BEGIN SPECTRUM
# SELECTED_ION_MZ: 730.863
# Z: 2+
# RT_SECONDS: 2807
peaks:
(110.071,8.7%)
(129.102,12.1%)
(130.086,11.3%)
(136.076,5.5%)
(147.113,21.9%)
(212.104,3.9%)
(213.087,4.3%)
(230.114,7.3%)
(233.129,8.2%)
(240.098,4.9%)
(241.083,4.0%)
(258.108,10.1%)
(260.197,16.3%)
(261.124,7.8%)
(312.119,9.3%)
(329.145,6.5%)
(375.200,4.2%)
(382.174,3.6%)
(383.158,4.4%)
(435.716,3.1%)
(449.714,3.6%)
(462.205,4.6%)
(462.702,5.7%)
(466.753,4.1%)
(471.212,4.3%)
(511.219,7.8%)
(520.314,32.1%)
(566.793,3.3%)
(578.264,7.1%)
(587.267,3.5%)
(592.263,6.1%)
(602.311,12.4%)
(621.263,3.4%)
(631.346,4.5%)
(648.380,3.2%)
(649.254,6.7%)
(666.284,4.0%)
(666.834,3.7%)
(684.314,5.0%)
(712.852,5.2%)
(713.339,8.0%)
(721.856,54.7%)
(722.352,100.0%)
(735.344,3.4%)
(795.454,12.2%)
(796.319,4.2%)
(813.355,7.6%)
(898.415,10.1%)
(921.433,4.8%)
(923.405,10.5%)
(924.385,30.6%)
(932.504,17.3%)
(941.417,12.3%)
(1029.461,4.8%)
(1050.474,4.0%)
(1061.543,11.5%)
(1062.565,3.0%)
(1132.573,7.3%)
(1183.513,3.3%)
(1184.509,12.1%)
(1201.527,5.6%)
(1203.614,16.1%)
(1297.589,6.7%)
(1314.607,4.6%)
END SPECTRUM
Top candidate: QEAAEHFQPYIK [99%]
Molecular formula: C67H97N17O20; Intensity explained: 85%; Observed mass: 1459.711 Da
Ion assignments:
| m/z | ion |
|---|---|
| 110.07 | Imm-H |
| 129.10 | y1-H2O |
| 130.09 | y1-NH3 |
| 136.08 | Imm-Y |
| 147.11 | y1 |
| 230.11 | a2 |
| 233.13 | PY-CO internal |
| 240.10 | b2-H2O |
| 241.08 | b2-NH3 |
| 258.11 | b2 |
| 260.20 | y2 |
| 261.12 | PY internal |
| 312.12 | b3-NH3 |
| 329.15 | b3 |
| 382.17 | b4-H2O |
| 383.16 | b4-NH3 |
| 462.21 | b8-H2O++ |
| 462.70 | b8-NH3++ |
| 466.75 | y7++ |
| 471.21 | b8++ |
| 511.22 | b5-H2O |
| 520.31 | y4 |
| 566.79 | y9++ |
| 592.26 | b10-H2O++ |
| 602.31 | y10++ |
| 631.35 | y5-NH3 |
| 648.38 | y5 |
| 649.25 | b6-NH3 |
| 666.28 | b6 |
| 666.83 | y11++ |
| 721.86 | precursor-H2O++ |
| 722.35 | precursor-NH3++ |
| 796.32 | b7-NH3 |
| 813.36 | b7 |
| 923.41 | b8-H2O |
| 924.39 | b8-NH3 |
| 932.50 | y7 |
| 941.42 | b8 |
| 1061.54 | y8 |
| 1132.57 | y9 |
| 1183.51 | b10-H2O |
| 1184.51 | b10-NH3 |
| 1201.53 | b10 |
| 1203.61 | y10 |
| 1297.59 | b11-NH3 |
| 1314.61 | b11 |

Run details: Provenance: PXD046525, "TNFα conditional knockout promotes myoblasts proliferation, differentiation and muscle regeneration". Source species: Mus musculus. Digested with trypsin. Instrument used: Orbitrap Exploris 480. Fragmentation used: HCD.